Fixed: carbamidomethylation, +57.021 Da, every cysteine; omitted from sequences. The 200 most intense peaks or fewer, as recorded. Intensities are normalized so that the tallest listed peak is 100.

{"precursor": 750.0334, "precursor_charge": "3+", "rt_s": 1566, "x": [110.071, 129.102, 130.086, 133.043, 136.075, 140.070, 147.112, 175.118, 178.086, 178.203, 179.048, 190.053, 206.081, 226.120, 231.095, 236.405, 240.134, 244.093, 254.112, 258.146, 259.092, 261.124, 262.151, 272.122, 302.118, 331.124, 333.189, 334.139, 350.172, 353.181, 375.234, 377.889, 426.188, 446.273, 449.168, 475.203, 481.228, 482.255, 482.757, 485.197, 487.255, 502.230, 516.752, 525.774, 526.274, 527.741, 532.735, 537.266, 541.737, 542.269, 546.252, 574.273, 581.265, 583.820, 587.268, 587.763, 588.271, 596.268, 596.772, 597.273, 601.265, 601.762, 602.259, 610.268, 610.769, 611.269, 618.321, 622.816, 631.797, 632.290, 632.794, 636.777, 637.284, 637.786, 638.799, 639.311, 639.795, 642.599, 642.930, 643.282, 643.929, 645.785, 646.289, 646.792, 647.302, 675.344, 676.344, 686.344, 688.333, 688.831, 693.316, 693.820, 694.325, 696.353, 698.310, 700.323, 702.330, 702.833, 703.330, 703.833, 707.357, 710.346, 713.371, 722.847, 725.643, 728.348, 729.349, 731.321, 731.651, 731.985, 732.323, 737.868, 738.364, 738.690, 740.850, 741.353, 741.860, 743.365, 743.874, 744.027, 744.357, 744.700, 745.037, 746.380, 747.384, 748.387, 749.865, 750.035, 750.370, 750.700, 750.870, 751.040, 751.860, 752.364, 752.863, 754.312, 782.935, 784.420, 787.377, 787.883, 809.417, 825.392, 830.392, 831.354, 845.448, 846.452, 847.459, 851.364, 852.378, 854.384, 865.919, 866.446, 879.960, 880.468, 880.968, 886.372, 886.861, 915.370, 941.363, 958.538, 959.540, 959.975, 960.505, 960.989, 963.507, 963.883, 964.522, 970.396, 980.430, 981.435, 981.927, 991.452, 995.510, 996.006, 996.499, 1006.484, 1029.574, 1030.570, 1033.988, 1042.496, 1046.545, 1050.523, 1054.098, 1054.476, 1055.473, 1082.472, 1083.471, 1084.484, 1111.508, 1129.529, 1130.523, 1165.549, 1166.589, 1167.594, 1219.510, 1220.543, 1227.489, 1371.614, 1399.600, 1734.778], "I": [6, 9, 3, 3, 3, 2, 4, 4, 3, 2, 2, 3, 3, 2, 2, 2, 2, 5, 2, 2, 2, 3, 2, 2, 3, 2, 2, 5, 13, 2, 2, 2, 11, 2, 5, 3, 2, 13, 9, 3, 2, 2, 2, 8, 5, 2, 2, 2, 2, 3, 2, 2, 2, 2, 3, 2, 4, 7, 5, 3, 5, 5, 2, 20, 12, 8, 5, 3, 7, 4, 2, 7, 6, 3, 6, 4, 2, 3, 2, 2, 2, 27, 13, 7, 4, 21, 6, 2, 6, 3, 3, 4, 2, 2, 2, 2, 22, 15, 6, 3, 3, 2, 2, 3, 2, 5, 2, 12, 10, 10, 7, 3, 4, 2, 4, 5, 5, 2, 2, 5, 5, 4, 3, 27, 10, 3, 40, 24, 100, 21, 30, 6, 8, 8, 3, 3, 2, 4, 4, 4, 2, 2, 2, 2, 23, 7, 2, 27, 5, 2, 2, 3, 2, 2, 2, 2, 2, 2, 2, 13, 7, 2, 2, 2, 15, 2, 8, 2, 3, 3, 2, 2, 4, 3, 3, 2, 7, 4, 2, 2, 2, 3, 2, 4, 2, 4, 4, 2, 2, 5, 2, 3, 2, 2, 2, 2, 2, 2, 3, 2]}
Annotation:
ion	m/z
imm H	110.07
imm C(cam)	133.04
y1	175.12
a2	231.10
b2	259.09
y3	333.19
b8^2+	485.20
b9-H2O^2+	532.74
b9^2+	541.74
y12^2+	583.82
b10-H2O^2+	601.27
b10-NH3^2+	601.76
b10-NH3^2+ M+1	602.26
b10^2+	610.27
b10^2+ M+1	610.77
b10^2+ M+2	611.27
y6	618.32
b11-H2O^2+	636.78
b11-H2O^2+ M+1	637.28
b11-H2O^2+ M+2	637.79
b11^2+	645.79
b11^2+ M+1	646.29
b11^2+ M+2	646.79
y7	675.34
y7 M+1	676.34
b12-H2O^2+	693.32
b12-NH3^2+	693.82
b12-NH3^2+ M+1	694.33
b12^2+	702.33
b12^2+ M+1	702.83
b12^2+ M+2	703.33
b12^2+ M+3	703.83
parent-H2O^3+	744.03
parent-H2O^3+ M+1	744.36
y8	746.38
y8 M+1	747.38
y8 M+2	748.39
parent^3+	750.04
b13^2+	751.86
b13^2+ M+1	752.36
b13^2+ M+2	752.86
y15^2+	782.94
b14^2+	787.38
b14^2+ M+1	787.88
y9	845.45
y9 M+1	846.45
y9 M+2	847.46
y17^2+	879.96
y17^2+ M+1	880.47
y17^2+ M+2	880.97
y10	958.54
y10 M+1	959.54
y18^2+	959.98
y19^2+	995.51
y19^2+ M+1	996.01
y19^2+ M+2	996.50
y11	1029.57
y11 M+1	1030.57
a9	1054.48
a9 M+1	1055.47
b9	1082.47
b9 M+1	1083.47
b9 M+2	1084.48
b10	1219.51
Assignment: EEACGHREIHALVAGGVESAR
Reliability: 0.99
Also possible: n/a
PTMs: only the fixed ones | Elemental formula: C92H150N32O32S | Explained intensity: 39% | Order not shown by the fragments: G5-H6, R7-E8, G16-E18, S19-A20

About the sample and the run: Sample details: run type: standard. Spectra were acquired by HCD fragmentation. Origin: chemical peptide synthesis.